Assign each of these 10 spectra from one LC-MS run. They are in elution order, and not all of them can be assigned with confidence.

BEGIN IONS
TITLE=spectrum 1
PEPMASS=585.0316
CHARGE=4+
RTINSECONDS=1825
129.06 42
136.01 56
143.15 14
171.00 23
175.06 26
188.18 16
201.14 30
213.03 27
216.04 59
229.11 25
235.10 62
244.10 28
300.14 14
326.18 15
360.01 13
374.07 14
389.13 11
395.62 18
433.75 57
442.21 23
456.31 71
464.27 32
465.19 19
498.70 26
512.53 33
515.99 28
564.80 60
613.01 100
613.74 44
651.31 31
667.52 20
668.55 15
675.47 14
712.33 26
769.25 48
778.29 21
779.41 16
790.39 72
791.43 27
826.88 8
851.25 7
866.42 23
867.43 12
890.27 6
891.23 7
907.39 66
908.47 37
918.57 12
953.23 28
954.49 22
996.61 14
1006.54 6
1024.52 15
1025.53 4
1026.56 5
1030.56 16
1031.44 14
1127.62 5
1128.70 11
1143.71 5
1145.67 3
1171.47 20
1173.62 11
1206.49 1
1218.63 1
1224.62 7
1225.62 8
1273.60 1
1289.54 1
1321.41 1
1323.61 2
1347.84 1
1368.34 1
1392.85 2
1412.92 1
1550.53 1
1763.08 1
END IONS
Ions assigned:
y1 +R 175.06
y6 712.33
y7 +G 769.25
y8 +P 866.42
y8++ 433.75
y9 +S 953.23
y16++ 907.39
y18++ +HT 1026.56
b2++ +RQ 143.15
b5 +HTQ 651.31
b5++ 326.18
b7++ +PY 456.31
b8 +I 1024.52
b8++ 512.53
b9 +F 1171.47
b8-H2O 1006.54
a1 129.06
immonium Y 136.01
y8 isotope 867.43
b8 isotope 1025.53
Plausible peptides: {"RQHTQPYIFPDSPGGTSYER via the M+1 peak": "firm"}

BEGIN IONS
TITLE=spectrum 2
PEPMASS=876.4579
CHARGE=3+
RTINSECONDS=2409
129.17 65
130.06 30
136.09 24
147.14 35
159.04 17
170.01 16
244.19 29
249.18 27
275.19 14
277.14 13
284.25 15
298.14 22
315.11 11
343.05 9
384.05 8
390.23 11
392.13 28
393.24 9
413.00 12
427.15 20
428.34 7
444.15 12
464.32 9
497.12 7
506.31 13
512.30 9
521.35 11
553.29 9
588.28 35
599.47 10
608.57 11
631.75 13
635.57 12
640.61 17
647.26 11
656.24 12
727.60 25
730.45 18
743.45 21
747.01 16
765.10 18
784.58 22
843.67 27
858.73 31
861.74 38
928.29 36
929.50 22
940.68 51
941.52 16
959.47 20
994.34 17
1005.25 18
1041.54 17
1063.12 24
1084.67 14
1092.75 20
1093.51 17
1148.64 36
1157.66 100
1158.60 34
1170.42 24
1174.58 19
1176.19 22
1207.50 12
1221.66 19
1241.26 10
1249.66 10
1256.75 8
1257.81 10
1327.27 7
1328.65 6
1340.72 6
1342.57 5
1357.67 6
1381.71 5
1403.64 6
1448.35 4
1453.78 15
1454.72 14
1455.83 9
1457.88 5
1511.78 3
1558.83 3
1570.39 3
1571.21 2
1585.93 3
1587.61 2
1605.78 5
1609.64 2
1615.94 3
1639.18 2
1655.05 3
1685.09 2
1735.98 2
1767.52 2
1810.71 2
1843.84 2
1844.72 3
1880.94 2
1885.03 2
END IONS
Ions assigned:
y1 +K 147.14
y2 +K 275.19
y6 647.26
y9 +SGH 928.29
y10++ +I 521.35
y11 +E 1170.42
y13 +PW 1453.78
y13++ 727.60
y17++ 940.68
y21++ 1176.19
y22++ +Y 1257.81
b2 +IY 277.14
b3 +D 392.13
b10 1174.58
b10++ 588.28
b12 +PW 1457.88
b16 1843.84
b22++ 1241.26
y1-H2O 129.17
b6-H2O 730.45
a2 249.18
y7 or y21+++ 784.58
y10 or b18++ 1041.54
immonium Y 136.09
immonium W 159.04
b3 isotope 393.24
y13 isotope 1454.72
b16 isotope 1844.72
Plausible peptides: {"IYDLN[Deamidated]KPEAEPWEISGHTSAIKK": "tentative", "IYDLNKPEAEPWEISGHTSAIKK via the M+1 peak": "tentative"}
A deamidated peptide is hard to tell from a heavier isotope of the unmodified one.

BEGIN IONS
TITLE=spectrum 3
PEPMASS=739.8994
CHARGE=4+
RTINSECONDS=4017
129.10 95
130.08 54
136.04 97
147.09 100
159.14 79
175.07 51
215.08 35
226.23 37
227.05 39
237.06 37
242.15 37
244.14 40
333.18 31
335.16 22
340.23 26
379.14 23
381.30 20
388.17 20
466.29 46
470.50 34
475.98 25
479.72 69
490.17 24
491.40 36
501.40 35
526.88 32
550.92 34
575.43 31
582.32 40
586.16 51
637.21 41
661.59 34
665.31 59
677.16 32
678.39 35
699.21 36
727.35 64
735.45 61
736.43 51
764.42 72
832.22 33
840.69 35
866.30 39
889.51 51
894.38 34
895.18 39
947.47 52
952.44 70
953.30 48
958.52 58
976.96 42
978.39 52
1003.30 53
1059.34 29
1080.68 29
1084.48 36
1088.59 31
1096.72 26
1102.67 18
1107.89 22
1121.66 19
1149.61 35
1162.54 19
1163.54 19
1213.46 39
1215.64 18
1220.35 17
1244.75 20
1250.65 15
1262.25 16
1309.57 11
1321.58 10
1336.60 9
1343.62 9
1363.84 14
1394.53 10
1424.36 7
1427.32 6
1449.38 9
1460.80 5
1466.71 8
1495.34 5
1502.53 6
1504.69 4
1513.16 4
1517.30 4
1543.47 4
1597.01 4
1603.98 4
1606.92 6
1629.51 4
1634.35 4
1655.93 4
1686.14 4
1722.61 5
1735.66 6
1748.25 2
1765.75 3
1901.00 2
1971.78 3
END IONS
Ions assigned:
y1 +K 147.09
y3 +LQ 388.17
y4 +L 501.40
y6 +PE 727.35
y13 1466.71
y14 +H 1603.98
y17++ +GWG 952.44
y19++ +W[Dioxidation]A 1096.72
b2++ +RI 136.04
b4 +PV 466.29
b6 +QA 665.31
b6++ 333.18
b7 +V 764.42
b16++ 889.51
b19++ +NPK 1059.34
b12-NH3 1336.60
a2 242.15
a1 or y1-H2O 129.10
precursor-H2O++++ 735.45
immonium W 159.14
Plausible peptides: {"RIPVQAVW[Dioxidation]AGWGHASENPKLPELLQK": "fair", "RIPVQAVWAGW[Dioxidation]GHASENPKLPELLQK": "speculative"}
The fragments leave the site open.

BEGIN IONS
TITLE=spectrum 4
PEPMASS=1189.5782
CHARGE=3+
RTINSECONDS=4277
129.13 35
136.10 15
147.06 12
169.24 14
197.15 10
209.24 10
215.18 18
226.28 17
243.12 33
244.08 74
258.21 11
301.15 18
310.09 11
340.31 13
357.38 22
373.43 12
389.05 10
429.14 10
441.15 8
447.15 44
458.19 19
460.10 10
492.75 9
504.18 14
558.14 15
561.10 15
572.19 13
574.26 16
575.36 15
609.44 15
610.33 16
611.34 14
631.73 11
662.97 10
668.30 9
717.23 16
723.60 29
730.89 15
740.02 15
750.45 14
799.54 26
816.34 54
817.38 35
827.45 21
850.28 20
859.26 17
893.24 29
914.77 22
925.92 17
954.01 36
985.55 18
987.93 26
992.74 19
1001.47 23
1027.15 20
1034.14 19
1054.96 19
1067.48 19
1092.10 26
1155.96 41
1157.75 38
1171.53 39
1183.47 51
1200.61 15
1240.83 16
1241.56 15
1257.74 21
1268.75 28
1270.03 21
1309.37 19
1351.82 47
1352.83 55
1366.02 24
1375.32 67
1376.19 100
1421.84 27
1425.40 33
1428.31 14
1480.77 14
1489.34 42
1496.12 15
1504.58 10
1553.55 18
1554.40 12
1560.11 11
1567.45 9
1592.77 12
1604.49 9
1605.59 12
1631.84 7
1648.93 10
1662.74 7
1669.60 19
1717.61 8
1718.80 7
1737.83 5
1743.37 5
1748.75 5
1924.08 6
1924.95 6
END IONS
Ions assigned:
y1 +K 147.06
y2 +Y 310.09
y3 +H 447.15
y4 +Y 610.33
y5 +L 723.60
y16 1924.08
y19++ +SHY 1155.96
y23++ 1375.32
y26++ +EKV 1553.55
b2 +IE 243.12
b4 +NC 460.10
b6 +EK 717.23
b7 +V 816.34
b13++ 740.02
b15++ +YG 850.28
b17++ +QF 987.93
b21++ 1183.47
b25++ 1421.84
b27++ +LY 1560.11
y1-H2O 129.13
y3-H2O 429.14
b5-NH3 572.19
a2 215.18
immonium Y 136.10
b7 isotope 817.38
y16 isotope 1924.95
Plausible peptides: {"IENCEKVPVLESHYGQFYGGDSYIILYHYK via the M+2 peak": "firm"}

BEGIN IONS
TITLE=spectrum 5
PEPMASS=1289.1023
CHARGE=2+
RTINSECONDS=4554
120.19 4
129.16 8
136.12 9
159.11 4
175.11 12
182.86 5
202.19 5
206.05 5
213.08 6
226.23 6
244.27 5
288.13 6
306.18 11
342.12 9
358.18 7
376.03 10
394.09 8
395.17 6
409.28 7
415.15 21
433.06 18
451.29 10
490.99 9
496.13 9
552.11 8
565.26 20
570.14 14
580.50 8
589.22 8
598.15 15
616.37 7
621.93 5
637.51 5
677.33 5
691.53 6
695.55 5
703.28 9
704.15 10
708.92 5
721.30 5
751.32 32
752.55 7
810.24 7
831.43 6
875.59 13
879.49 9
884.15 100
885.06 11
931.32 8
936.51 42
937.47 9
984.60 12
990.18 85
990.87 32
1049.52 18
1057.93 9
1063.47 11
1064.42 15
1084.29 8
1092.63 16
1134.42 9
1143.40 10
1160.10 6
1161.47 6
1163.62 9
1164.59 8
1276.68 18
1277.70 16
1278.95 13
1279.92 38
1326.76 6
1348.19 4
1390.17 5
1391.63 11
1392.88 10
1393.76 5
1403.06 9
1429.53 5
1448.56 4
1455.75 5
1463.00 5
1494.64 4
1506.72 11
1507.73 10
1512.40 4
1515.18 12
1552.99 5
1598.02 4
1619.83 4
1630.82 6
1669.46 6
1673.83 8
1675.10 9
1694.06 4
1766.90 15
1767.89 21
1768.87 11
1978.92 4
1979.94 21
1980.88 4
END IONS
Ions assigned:
y1 +R 175.11
y3 +AY 409.28
y5 +GV 565.26
y7 +GE 751.32
y8 +K 879.49
y9 +G 936.51
y10 +L 1049.52
y11 +N 1163.62
y12 +L 1276.68
y13 +D 1391.63
y14 +D 1506.72
y16 +PY 1766.90
y16++ 884.15
y18 +PD 1978.92
y18++ 990.18
y19++ +F 1063.47
b3 +EYT 394.09
b4 +G 451.29
b5 +F 598.15
b7 +PD 810.24
b3-H2O 376.03
b4-H2O 433.06
a5 570.14
precursor-H2O++ 1279.92
immonium F 120.19
immonium Y 136.12
y9 isotope 937.47
y12 isotope 1277.70
y14 isotope 1507.73
y16 isotope 1767.89
Plausible peptides: {"EYTGFPDPYDDLNLGKGEGVAYR via the M+1 peak": "firm"}

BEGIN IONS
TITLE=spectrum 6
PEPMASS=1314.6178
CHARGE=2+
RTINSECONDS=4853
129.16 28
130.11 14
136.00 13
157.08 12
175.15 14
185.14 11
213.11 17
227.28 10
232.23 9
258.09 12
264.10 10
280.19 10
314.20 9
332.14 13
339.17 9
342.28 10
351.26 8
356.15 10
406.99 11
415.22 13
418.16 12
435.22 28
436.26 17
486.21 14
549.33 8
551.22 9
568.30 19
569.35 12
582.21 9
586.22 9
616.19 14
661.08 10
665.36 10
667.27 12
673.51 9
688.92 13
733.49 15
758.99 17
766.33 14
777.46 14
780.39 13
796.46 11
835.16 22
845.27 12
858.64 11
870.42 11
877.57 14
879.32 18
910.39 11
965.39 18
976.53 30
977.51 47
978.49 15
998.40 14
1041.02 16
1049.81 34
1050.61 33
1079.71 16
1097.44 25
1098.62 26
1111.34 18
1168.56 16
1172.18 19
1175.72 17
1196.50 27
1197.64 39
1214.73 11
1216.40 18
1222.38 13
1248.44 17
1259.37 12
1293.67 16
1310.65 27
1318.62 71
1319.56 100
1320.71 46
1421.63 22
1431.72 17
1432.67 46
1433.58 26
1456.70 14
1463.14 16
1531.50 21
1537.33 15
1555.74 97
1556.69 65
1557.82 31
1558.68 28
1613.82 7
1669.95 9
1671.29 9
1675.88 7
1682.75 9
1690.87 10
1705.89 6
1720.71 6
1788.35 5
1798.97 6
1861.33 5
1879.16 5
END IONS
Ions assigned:
y1 +R 175.15
y3 +LF 435.22
y5 +N[Deamidated]D 665.36
y6 +T 766.33
y8 +PN 977.51
y11 +PMN 1319.56
y12 +L 1432.67
y14++ +HV 835.16
y18++ 1049.81
b2 +AL 185.14
b3 +E 314.20
b4 +T 415.22
b10 1097.44
b11 +V 1196.50
a11 1168.56
a16 1720.71
a2 or y1-H2O 157.08
y8 isotope 978.49
y11 isotope 1320.71
y12 isotope 1433.58
Plausible peptides: {"ALETDPDSMHVLPMNPNTN[Deamidated]DLFR": "fair", "ALETDPDSMHVLPMNPNTNDLFR via the M+1 peak": "speculative"}
A deamidated peptide is hard to tell from a heavier isotope of the unmodified one.

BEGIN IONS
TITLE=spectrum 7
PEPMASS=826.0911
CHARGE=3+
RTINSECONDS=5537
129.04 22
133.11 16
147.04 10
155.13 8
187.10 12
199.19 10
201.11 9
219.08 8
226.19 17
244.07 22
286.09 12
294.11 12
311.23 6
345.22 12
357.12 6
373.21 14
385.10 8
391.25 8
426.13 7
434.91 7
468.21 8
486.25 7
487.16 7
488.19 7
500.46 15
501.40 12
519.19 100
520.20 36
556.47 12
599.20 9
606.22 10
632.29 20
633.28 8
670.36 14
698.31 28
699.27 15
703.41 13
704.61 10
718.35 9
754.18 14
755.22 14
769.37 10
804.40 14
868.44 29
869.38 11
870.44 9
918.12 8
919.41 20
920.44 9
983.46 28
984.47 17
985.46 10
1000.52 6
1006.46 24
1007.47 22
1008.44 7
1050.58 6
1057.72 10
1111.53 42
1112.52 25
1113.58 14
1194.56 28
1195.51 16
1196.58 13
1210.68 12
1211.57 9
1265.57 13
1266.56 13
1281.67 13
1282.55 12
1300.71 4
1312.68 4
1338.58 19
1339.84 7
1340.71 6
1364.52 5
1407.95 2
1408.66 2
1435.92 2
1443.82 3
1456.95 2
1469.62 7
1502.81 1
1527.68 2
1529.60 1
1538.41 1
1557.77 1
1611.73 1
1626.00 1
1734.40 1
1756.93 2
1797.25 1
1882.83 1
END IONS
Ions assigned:
y1 +K 147.04
y2 +F 294.11
y5 +PGA 519.19
y6 +L 632.29
y7 +A 703.41
y8 +T 804.40
y9 +D 919.41
y10 +S 1006.46
y12 +GM 1194.56
y13 +A 1265.57
y14 +V 1364.52
b4 486.25
b4++ 244.07
b5 +I 599.20
b6 +V 698.31
b7 +G 755.22
b8 +L 868.44
b8++ 434.91
b9 +D 983.46
b10 +Q 1111.53
b10++ 556.47
b11 +V 1210.68
b11++ 606.22
b12 +A 1281.67
b13 +G 1338.58
b14 +M 1469.62
y1-H2O 129.04
b4-H2O 468.21
a2 187.10
y5 isotope 520.20
b6 isotope 699.27
b8 isotope 869.38
y9 isotope 920.44
b9 isotope 984.47
b10 isotope 1112.52
y12 isotope 1195.51
b11 isotope 1211.57
y13 isotope 1266.56
b12 isotope 1282.55
Plausible peptides: {"DVDRIVGLDQVAGMSDTALPGAFK via the M+1 peak": "firm"}

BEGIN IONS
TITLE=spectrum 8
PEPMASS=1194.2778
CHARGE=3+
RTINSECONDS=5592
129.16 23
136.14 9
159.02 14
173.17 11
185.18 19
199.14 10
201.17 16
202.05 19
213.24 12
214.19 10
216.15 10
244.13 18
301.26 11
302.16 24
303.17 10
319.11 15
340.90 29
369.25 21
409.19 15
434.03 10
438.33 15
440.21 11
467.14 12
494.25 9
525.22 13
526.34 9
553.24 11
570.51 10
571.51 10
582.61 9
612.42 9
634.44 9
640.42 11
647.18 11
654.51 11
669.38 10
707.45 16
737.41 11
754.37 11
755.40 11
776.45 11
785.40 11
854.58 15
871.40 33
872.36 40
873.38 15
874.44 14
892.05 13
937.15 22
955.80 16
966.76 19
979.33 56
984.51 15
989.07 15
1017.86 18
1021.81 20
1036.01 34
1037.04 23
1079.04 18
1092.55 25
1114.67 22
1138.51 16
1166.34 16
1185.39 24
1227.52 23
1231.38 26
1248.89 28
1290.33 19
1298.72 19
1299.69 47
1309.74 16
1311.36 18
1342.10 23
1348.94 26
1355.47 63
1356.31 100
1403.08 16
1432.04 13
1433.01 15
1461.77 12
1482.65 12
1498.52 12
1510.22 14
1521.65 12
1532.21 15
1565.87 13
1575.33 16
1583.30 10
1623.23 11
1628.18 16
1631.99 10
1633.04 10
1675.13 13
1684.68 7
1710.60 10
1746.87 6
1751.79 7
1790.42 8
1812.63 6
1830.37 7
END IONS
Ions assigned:
y3 +SNV 319.11
y9 871.40
y10 +L 984.51
b5 647.18
b19++ 979.33
b23++ 1185.39
b25++ +KV 1298.72
b26++ +L 1355.47
b33++ 1675.13
b14-NH3 1482.65
b31-H2O++ 1565.87
b2 or y3-NH3 302.16
immonium W 159.02
Plausible peptides: {"WDTEDKVSHVSTGGGASLELLEGKVLPGVDALSNV via the M+1 peak": "good"}

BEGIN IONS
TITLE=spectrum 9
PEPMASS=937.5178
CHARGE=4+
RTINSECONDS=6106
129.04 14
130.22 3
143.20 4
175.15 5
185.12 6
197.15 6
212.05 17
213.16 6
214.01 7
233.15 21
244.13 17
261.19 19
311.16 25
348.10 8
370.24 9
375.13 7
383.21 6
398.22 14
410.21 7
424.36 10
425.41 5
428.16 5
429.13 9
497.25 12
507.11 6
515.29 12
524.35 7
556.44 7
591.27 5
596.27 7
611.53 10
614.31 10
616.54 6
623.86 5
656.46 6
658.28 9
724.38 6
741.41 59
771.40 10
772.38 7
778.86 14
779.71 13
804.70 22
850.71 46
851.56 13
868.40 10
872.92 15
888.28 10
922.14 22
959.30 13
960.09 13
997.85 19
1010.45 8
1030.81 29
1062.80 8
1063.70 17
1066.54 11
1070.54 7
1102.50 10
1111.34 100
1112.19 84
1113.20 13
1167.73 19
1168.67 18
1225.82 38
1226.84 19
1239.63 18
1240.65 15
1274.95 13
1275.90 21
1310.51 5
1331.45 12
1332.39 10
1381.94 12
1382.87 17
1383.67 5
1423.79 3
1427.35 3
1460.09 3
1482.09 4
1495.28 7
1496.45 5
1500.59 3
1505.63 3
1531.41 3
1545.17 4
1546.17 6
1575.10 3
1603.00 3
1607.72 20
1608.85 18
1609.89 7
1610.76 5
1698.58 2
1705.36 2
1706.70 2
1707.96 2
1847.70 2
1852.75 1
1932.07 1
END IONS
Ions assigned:
y1 +R 175.15
y5 658.28
y6 +I 771.40
y9++ +PKD 556.44
y10 +Q 1239.63
y14 1607.72
y14++ 804.70
y15 +V 1706.70
y19++ 1062.80
y21++ +LP 1167.73
y21+++ 778.86
y23++ +VD 1274.95
y24++ +L 1331.45
y25++ +T 1381.94
y27++ +NL 1495.28
b2 +IF 261.19
b3 +S 348.10
b20++ 1070.54
b29+++ 1030.81
y3-H2O 398.22
y7-H2O 868.40
a2 233.15
y20+++ or b7-NH3 741.41
y20-NH3++ or y20-H2O++ 1102.50
y20++ or y9 1111.34
y10 isotope 1240.65
y14 isotope 1608.85
Plausible peptides: {"IFSPN[Deamidated]VVNLTLVDLPGMTKVPVGDQPKDIEIQIR": "tentative", "IFSPNVVN[Deamidated]LTLVDLPGMTKVPVGDQPKDIEIQIR": "speculative", "IFSPNVVNLTLVDLPGMTKVPVGDQ[Deamidated]PKDIEIQIR": "speculative", "IFSPNVVNLTLVDLPGMTKVPVGDQPKDIEIQ[Deamidated]IR": "speculative"}
The fragments leave the site open.

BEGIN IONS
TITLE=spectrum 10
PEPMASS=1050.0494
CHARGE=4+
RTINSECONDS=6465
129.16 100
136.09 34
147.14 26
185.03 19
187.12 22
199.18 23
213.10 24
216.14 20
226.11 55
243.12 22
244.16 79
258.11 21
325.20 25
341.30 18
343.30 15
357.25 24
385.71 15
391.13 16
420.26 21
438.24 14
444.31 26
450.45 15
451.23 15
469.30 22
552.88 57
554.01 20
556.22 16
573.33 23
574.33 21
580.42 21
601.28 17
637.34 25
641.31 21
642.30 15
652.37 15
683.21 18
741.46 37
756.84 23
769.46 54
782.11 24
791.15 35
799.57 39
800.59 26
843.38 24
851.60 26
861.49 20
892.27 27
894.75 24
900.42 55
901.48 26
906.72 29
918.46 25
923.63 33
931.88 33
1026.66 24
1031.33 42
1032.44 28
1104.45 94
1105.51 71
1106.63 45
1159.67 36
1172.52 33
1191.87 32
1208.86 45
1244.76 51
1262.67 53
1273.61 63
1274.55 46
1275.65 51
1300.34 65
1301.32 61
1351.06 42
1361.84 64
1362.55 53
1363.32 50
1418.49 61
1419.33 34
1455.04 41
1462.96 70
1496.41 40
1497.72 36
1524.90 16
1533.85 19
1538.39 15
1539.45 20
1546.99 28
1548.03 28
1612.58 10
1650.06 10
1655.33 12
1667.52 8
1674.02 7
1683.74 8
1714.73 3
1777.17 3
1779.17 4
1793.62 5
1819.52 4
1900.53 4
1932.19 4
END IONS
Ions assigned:
y1 +K 147.14
y2 +P 244.16
y3 +L 357.25
y4 +S 444.31
y5 +E 573.33
y10 1104.45
y10++ 552.88
y12 +GT 1262.67
y21++ 1172.52
y21+++ 782.11
y24++ +LAA 1300.34
y31++ 1714.73
b4 469.30
b6 +TA 641.31
b7 +Q 769.46
b7++ 385.71
b8 +M 900.42
b10 +MQ 1159.67
b10++ 580.42
b11 +N 1273.61
b11++ 637.34
b14++ +PQV 799.57
b25++ 1418.49
b27++ +VG 1496.41
b28++ +T 1546.99
b37+++ 1351.06
y1-H2O 129.16
y2-H2O 226.11
y5-NH3 556.22
b4-H2O or b8++ 451.23
b24++ or y13 1361.84
immonium Y 136.09
b8 isotope 901.48
y10 isotope 1105.51
b11 isotope 1274.55
Plausible peptides: {"ARQLTAQMMQNPQVLAALQERLDDLVGTPTGYIESLPK via the M+1 peak": "tentative", "ARQLTAQMMQNPQ[Deamidated]VLAALQERLDDLVGTPTGYIESLPK": "speculative", "ARQLTAQMMQNPQVLAALQ[Deamidated]ERLDDLVGTPTGYIESLPK": "speculative", "ARQLTAQMMQN[Deamidated]PQVLAALQERLDDLVGTPTGYIESLPK": "speculative"}

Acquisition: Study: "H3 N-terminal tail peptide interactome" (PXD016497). The specimen is from Xenopus laevis. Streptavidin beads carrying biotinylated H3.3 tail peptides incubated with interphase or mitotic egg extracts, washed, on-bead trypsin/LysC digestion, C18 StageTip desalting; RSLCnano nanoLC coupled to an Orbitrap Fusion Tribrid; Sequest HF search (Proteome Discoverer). Experimental condition: material: egg extract; extract: biotinylated H3.3 N-terminal tail peptide pull-down, streptavidin beads. Proteins were subjected to digestion with trypsin. The method of fragmentation was HCD. Fragment m/z values are accurate only to about 0.5.